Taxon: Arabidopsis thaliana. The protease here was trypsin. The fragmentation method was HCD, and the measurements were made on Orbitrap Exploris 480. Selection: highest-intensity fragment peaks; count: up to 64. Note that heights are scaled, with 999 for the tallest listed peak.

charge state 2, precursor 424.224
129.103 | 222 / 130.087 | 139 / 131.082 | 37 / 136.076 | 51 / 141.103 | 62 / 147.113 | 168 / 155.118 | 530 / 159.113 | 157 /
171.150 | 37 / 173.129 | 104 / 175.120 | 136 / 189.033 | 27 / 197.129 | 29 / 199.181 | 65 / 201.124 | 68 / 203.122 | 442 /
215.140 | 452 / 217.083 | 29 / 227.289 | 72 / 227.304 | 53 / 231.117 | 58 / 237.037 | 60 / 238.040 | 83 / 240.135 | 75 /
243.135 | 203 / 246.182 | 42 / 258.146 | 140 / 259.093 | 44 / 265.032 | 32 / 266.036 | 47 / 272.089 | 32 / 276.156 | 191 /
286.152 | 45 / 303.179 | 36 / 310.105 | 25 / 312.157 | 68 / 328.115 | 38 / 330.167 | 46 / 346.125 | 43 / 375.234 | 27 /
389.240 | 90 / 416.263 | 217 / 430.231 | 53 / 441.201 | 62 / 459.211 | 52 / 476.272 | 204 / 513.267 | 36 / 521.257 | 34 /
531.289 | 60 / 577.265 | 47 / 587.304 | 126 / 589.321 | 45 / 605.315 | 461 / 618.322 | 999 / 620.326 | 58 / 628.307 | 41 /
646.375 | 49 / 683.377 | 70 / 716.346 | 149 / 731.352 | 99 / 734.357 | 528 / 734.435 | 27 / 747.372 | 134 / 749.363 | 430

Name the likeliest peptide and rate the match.
LEESLEK (prob. 0.98)

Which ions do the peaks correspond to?
mz,ion
129.103,y1-18
130.087,y1-17
147.113,y1
215.140,a2
243.135,b2
258.146,y2-18
276.156,y2
312.157,int(ESL-18)
328.115,int(EES-18)
330.167,int(ESL)
346.125,int(EES)
389.240,y3
441.201,b4-18
459.211,b4
476.272,y4
587.304,y5-18
605.315,y5
716.346,y6-18
734.357,y6

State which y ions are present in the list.
y1, y2, y3, y4, y5 and y6.

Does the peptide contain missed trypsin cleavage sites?
No missed cleavages.

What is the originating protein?
DEAD-box ATP-dependent RNA helicase 3, chloroplastic (RH3, Q8L7S8), residues 113 to 119 (other genes whose proteins hold it: 5).